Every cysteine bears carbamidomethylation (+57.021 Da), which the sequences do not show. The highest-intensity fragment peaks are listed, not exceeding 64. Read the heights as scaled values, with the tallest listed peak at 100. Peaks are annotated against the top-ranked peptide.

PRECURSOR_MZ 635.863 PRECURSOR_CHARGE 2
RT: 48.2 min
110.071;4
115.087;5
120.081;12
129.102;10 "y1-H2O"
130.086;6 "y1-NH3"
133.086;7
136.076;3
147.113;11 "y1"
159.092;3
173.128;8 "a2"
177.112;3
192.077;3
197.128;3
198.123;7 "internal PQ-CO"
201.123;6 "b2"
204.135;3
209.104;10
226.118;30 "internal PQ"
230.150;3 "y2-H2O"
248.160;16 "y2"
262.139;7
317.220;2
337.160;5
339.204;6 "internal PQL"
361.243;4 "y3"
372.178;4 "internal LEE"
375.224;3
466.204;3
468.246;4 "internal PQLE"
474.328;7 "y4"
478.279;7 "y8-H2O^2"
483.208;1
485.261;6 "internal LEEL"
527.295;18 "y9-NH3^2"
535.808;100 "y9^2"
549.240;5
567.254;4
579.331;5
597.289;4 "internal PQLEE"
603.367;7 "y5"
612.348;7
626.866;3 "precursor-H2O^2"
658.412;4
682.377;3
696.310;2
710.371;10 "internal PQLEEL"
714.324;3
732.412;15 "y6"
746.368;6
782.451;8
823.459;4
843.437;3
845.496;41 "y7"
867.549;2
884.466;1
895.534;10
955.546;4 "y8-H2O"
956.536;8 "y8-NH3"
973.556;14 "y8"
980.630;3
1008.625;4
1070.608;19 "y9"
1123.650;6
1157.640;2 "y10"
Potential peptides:
1) LSPQLEELITK, firm
Molecular formula: C57H99N13O19; Matched intensity: 70%; Backbone bonds with an ion: 10 of 10; Protein: Retinoic acid receptor gamma (RARG, P13631); Measured neutral mass: 1269.711 Da; Stretches of unproven order: none

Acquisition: Sample source (organism): Homo sapiens. Precursor fragmentation: HCD.